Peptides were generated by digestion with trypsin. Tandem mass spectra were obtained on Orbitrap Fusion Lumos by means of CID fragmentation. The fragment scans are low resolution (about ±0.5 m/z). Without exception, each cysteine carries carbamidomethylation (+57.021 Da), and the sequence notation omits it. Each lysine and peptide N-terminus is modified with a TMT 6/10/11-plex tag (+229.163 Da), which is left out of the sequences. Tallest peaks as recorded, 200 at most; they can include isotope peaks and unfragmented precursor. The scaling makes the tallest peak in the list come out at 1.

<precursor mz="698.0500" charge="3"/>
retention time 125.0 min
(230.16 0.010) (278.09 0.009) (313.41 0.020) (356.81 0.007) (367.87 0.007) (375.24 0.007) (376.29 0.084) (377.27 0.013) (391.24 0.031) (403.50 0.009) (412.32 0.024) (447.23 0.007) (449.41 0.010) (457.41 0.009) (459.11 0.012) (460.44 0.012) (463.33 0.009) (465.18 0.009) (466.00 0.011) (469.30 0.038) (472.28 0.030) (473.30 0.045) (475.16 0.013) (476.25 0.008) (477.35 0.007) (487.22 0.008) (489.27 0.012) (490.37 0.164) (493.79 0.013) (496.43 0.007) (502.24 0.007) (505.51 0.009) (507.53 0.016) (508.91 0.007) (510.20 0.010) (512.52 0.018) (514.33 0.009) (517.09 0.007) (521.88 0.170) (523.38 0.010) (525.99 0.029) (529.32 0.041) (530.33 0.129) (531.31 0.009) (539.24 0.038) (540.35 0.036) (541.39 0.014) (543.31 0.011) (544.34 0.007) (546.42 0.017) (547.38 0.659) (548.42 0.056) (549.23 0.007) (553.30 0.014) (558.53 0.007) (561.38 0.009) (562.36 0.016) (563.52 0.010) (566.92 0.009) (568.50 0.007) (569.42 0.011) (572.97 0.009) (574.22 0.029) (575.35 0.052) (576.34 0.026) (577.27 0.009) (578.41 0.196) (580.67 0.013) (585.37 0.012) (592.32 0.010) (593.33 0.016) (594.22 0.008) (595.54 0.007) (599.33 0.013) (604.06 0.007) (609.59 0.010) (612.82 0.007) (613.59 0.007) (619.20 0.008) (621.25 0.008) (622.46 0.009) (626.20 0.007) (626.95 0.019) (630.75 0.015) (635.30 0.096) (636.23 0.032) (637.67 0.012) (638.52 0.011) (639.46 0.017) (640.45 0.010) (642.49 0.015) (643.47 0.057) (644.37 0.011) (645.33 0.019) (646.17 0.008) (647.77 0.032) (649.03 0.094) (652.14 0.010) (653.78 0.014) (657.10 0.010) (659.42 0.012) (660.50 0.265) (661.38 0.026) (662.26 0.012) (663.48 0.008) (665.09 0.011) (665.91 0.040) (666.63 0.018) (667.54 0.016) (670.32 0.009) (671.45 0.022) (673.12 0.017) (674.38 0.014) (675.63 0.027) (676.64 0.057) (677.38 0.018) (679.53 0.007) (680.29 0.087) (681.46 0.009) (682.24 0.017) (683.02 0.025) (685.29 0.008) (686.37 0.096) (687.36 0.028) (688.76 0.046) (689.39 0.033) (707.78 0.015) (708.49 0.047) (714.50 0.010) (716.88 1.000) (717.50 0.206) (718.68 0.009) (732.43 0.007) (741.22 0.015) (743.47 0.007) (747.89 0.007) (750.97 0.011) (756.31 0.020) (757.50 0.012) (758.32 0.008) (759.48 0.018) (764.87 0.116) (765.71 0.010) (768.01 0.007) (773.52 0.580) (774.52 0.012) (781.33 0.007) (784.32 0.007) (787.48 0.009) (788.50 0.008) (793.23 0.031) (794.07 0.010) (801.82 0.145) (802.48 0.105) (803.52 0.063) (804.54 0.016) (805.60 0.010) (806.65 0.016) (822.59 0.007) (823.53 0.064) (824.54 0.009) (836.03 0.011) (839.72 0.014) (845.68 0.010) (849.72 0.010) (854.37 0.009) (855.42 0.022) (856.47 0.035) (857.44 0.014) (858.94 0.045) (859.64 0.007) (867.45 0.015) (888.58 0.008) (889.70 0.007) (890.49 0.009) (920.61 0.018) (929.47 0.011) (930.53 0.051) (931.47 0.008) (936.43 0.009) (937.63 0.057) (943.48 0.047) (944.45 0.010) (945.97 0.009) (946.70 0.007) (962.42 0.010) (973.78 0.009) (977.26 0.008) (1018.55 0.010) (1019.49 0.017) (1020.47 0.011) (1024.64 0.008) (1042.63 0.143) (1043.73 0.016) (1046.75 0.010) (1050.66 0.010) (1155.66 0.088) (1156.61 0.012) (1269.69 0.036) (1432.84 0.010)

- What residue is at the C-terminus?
  Lysine (K).

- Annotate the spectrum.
  y1	376.29
y1 iso1	377.27
y5^2	412.32
y6^2	469.30
y2-NH3	473.30
y2	490.37
b8^2	521.88
y7^2	525.99
y3-H2O	529.32
y3-NH3	530.33
y3-NH3 iso1	531.31
y3	547.38
y3 iso1	548.42
y8^2	575.35
b9^2	578.41
b10^2	635.30
y4-NH3	643.47
y4-NH3 iso1	644.37
y4	660.50
y4 iso1	661.38
a5	689.39
b11^2	716.88
b5	717.50
b5 iso1	718.68
b12-H2O^2 or b12-NH3^2	764.87
b12^2	773.52
b13^2	801.82
y5	823.53
y5 iso1	824.54
b14^2	858.94
y6	937.63
b7	943.48
b7 iso1	944.45
b8	1042.63
b8 iso1	1043.73
b9	1155.66
b9 iso1	1156.61
b10	1269.69

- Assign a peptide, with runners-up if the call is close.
  PTDSSPEVINYLGNK
Confidence: 99%

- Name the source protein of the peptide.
  Serine/threonine-protein kinase SMG1 (SMG1, Q96Q15), residues 1175 to 1189.

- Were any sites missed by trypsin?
  It has none.

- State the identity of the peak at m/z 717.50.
  The peak at m/z 717.50 is the ion b5, which here means the first 5 residues (PTDSS), charge 1+.

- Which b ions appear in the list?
  b5, b7, b8, b9, b10, b11, b12, b13 and b14.